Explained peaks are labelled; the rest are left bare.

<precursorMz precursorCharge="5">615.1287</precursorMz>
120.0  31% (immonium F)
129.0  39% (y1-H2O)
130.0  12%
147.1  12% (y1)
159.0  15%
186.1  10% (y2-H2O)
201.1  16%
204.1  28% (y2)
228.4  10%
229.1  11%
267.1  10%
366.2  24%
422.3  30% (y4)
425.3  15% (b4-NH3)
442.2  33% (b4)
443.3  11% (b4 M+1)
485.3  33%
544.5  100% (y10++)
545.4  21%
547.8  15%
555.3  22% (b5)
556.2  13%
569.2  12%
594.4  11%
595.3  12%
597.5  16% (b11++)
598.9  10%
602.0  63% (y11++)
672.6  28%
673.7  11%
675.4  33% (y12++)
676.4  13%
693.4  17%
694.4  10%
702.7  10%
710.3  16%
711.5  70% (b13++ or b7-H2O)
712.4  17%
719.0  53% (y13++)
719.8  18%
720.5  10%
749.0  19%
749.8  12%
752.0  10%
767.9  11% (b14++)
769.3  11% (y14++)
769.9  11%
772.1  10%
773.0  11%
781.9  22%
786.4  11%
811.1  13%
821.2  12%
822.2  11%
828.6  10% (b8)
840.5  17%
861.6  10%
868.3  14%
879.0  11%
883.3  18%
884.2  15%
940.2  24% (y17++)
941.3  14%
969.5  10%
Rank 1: KAELLSSVVEHIDITSFDARPIIDSMGK (prob. 0.99)
Modifications: none; Molecular formula: C135H223N35O44S; Theoretical neutral mass: 3070.6009 Da; Precursor error: +2.0 ppm; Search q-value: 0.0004; Neutral mass: 3070.607 Da; Order not shown by the fragments: K1-L4, S6-V8, V9-H11, I12-I14, A19-D24, S25-M26

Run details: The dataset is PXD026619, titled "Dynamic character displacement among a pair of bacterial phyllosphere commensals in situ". The study's record names Rhizobium sp. Leaf68 and Sphingomonas sp. Leaf257. Enzymatic digestion was performed using trypsin. MS2 spectra: HCD, acquired on Orbitrap Fusion. Fragment masses are of low resolution, good to about 0.5 m/z.